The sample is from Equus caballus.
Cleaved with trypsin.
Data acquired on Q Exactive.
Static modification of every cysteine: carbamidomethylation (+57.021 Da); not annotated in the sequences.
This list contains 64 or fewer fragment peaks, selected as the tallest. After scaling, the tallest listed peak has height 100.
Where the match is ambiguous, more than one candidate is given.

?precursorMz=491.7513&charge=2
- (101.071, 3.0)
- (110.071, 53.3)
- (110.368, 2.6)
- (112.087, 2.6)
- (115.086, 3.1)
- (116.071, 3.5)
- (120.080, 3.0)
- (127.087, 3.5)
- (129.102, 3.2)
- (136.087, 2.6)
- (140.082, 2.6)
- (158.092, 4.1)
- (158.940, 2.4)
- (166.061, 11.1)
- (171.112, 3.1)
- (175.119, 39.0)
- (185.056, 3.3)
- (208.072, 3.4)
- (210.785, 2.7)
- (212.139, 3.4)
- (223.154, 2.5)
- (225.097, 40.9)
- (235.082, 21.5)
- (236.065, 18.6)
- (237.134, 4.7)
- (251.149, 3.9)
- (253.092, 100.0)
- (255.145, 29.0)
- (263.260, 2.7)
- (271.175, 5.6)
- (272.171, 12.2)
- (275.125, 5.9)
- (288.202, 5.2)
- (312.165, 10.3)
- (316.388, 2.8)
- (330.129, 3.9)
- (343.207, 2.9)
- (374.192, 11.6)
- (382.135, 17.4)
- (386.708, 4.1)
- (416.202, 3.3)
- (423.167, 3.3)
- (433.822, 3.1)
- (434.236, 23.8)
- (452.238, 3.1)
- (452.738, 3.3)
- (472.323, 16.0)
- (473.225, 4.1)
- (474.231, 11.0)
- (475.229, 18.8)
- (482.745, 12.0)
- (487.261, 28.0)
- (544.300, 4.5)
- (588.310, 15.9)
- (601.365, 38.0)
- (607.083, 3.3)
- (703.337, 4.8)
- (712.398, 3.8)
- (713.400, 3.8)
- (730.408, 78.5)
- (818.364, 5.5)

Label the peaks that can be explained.
y1 +R	175.12
y2 +I	288.20
y4 +AL	472.32
y5 +E	601.37
y6 +E	730.41
y7^2 +H	434.24
b2 +DH	253.09
b3 +E	382.14
y1-NH3	158.09
y2-NH3	271.18
y6-H2O	712.40
b2-H2O	235.08
a2	225.10
prec-H2O^2	482.75
EEA internal	330.13
immonium H	110.07
immonium R-NH3	112.09

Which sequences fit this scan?
1. DHEEALIR, 99%

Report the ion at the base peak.
m/z: 253.092 | Ion: b2 | Description: the first 2 residues (DH), charge 1+

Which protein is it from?
CD34 molecule (CD34, F6S1S0), residues 201 to 208.

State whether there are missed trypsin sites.
None were missed.